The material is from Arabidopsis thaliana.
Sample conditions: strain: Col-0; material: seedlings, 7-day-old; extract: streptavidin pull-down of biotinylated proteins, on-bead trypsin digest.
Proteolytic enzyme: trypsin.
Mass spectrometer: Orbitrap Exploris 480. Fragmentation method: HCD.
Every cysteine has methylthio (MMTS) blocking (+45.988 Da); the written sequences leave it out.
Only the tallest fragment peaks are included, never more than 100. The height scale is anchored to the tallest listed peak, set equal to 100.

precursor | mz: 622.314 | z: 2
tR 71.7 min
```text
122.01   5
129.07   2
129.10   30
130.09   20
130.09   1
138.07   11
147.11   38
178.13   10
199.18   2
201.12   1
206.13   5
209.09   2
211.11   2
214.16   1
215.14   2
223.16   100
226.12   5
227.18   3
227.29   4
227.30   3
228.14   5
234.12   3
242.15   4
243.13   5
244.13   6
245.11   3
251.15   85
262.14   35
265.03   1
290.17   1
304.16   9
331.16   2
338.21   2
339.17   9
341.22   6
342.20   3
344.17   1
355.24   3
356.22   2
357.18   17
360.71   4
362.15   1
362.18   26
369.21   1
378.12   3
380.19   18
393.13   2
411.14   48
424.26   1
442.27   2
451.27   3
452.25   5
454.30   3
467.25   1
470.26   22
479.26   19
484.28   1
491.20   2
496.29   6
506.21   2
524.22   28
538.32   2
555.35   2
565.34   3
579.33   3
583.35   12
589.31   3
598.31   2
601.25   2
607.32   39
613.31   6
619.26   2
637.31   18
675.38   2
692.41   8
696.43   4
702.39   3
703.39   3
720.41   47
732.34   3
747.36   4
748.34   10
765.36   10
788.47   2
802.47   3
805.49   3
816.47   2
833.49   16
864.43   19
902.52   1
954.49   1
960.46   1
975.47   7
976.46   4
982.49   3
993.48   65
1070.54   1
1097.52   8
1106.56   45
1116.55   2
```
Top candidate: HLEVQLLCDK
Assignment confidence: very high
PTMs: only the fixed ones
Formula: C53H90N14O16S2
Explained intensity: 87%
Bond coverage: 9 of 9
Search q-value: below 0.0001
Observed mass: 1242.613 Da
Residues the ladder does not order: none
Assignments: y1 at 147.11, y2 at 262.14, y3 at 411.14, y4 at 524.22, y5 at 637.31, y6 at 765.36, y7 at 864.43, y8 at 993.48, y9 at 1106.56, b2 at 251.15, b3 at 380.19, b4 at 479.26, b5 at 607.32, b5(2+) at 304.16, b6 at 720.41, b6(2+) at 360.71, b7 at 833.49, b8 at 982.49, b9 at 1097.52, y1-H2O at 129.10, y1-NH3 at 130.09, y2-H2O at 244.13, y2-NH3 at 245.11, y3-H2O at 393.13, y4-H2O at 506.21, y6-H2O at 747.36, y6-NH3 at 748.34, y8-H2O at 975.47, b3-H2O at 362.18, b5-H2O at 589.31, b6-H2O at 702.39, b7-NH3 at 816.47, a2 at 223.16, a4 at 451.27, a5 at 579.33, a6 at 692.41, a7 at 805.49, a8 at 954.49, precursor-H2O(2+) at 613.31, int. LL-CO at 199.18, int. QL-CO at 214.16, int. LE-CO at 215.14, int. LL at 227.18, int. VQ at 228.14, int. QL at 242.15, int. LE at 243.13, int. CD at 265.03, int. EVQ-H2O at 339.17, int. VQL at 341.22, int. LEV at 342.20, int. QLL at 355.24, int. EVQ at 357.18, int. LCD at 378.12, int. VQLL at 454.30, int. LEVQ at 470.26, int. LLCD at 491.20